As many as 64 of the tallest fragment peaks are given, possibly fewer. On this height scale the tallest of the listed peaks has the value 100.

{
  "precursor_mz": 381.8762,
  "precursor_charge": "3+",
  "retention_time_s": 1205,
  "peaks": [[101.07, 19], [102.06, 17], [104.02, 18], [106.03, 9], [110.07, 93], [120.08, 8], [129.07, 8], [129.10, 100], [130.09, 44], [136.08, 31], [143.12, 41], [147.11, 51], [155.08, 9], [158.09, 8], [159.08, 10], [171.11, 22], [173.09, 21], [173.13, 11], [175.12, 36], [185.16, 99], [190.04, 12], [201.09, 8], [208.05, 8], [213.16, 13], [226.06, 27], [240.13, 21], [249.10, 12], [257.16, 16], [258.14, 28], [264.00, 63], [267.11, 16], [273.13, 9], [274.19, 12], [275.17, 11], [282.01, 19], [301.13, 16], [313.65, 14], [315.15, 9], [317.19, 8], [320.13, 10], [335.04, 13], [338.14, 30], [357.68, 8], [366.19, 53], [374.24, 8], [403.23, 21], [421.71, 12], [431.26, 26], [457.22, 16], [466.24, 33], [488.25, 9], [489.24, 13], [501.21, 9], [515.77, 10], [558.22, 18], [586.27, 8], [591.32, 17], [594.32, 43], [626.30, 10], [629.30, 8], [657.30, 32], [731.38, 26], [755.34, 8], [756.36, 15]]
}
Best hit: LVAEHYGVQK, 0.99
Mods: none; Molecular formula: C52H82N14O15; Intensity explained: 66%; Measured neutral mass: 1142.607 Da; Stretches of unproven order: A3-E4
Fragment assignments:
y1-H2O	129.10
a2	185.16
immonium H	110.07
y6^2	366.19
y1	147.11
y1-NH3	130.09
y5	594.32
int. VA-CO	143.12
y8^2	466.24
immonium Y	136.08
int. AEH	338.14
y2-NH3	258.14
y4	431.26
y6	731.38
int. VA	171.11
int. AE-CO	173.09
immonium Q	101.07
immonium E	102.06
int. HY	301.13
int. HYGV	457.22
y2-H2O	257.16
int. EH	267.11
b2	213.16
int. EH-H2O	249.10
y7-H2O^2	421.71
y2	275.17
y9^2	515.77
int. AEHY	501.21
int. HY-CO	273.13
y6-NH3^2	357.68
int. AE	201.09
y3	374.24
Further peaks fit a co-eluting peptide: VTWEHGDAAR (3+), giving y1 175.12, y3 317.19, y5 489.24, y6 626.30, y7 755.34

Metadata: The peptides result from digestion with trypsin. Which instrument? Q Exactive HF.